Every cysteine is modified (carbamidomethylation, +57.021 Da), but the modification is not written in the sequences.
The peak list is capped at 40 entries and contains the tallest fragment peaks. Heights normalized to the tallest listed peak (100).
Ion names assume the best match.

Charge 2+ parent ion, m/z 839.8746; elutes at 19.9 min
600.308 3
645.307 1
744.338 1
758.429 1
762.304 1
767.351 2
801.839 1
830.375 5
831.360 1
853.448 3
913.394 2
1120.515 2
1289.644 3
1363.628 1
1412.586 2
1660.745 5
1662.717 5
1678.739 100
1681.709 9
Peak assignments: 758.429 is y7, 1120.515 is y10, 1363.628 is y12, 831.360 is prec-NH3^2, 1678.739 is prec
Possible sequences: {"SNNKDSDCLGADLNR": "60%", "anything else": "40%"}

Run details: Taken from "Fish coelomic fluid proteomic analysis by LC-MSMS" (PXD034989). Digest: trypsin. Instrument of acquisition: timsTOF Pro.